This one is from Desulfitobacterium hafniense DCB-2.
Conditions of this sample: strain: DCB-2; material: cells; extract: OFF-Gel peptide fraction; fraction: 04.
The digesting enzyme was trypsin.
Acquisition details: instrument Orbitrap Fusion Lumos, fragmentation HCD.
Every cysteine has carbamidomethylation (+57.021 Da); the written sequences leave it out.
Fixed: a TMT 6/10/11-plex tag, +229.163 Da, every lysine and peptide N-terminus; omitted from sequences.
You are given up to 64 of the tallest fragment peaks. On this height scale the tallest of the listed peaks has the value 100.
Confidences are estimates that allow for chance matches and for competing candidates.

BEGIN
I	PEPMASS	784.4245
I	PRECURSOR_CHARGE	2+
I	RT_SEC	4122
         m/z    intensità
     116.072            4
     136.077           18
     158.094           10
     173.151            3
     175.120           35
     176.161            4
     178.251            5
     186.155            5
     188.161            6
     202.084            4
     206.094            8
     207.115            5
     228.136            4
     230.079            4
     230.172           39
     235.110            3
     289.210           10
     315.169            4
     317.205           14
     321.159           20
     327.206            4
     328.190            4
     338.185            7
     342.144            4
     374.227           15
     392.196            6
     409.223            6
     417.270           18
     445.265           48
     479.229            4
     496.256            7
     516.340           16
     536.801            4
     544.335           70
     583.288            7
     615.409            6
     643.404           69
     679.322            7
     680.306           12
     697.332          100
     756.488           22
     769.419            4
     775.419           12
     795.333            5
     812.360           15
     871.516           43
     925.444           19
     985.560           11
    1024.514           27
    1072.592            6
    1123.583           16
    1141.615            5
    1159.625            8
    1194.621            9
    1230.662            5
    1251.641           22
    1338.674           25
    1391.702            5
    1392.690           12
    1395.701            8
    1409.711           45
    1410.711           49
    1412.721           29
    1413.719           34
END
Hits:
- SGAVVIDNSSAYR	99%
Modified residues: only the fixed ones; Formula: C64[13C]4H111N18[15N]O23; Monoisotopic mass: 1566.8205 Da; Precursor mass error: +8.9 ppm; Share of listed intensity explained: 76%; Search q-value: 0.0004; Source protein: Aspartate-semialdehyde dehydrogenase (asd, B8FQZ0); Residues: 85-97; Species: Desulfitobacterium hafniense; Neutral mass: 1566.834 Da
Identified fragments:
mz,ion
136.08,immonium Y
158.09,y1-NH3
175.12,y1
202.08,NS internal
207.12,AY-CO internal
228.14,GAV internal
230.08,DN internal
230.17,whole tag
235.11,AY internal
289.21,a1
317.21,b1
321.16,y2-NH3
327.21,GAVV internal
328.19,VID internal
338.19,y2
374.23,b2
392.20,y3-NH3
409.22,y3
417.27,a3
445.27,b3
479.23,y4-NH3
496.26,y4
516.34,a4
544.34,b4
583.29,y5
615.41,a5
643.40,b5
679.32,y6-H2O
680.31,y6-NH3
697.33,y6
756.49,b6
775.42,precursor-H2O^2+
795.33,y7-NH3
812.36,y7
871.52,b7
925.44,y8
985.56,b8
1024.51,y9
1072.59,b9
1123.58,y10
1141.62,b10-H2O
1159.63,b10
1194.62,y11
1230.66,b11
1251.64,y12